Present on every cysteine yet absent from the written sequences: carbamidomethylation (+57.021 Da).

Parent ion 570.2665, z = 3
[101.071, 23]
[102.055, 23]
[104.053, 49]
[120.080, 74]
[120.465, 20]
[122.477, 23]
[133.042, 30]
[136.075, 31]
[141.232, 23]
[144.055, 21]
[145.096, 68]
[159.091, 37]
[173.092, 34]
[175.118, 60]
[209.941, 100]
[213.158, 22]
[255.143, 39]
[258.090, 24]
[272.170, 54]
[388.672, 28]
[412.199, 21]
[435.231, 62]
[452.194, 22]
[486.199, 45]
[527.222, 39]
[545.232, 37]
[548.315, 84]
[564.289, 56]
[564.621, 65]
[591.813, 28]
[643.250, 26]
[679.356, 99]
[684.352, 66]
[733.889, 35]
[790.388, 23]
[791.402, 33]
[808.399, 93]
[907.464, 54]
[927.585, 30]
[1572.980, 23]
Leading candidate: TAGWEPCVEMLYPR 99%
Modifications: only the fixed ones | Calculated mass: 1707.7749 Da | Precursor mass error: +1.6 ppm
Fragment matches: {"102.06": "imm. E", "104.05": "imm. M", "133.04": "imm. C(cam)", "136.08": "imm. Y", "145.10": "a2", "159.09": "imm. W", "173.09": "b2", "175.12": "y1", "255.14": "y2-NH3", "258.09": "int PC", "272.17": "y2", "435.23": "y3", "486.20": "int EPCV", "527.22": "b5-H2O", "545.23": "b5", "548.32": "y4", "679.36": "y5", "790.39": "y6-H2O", "808.40": "y6", "907.46": "y7"}

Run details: The analysed material came from Actinia fragacea. The sample: extract: SDT buffer protein extract, trypsin digest. Proteolysis: trypsin. Recorded on Q Exactive HF.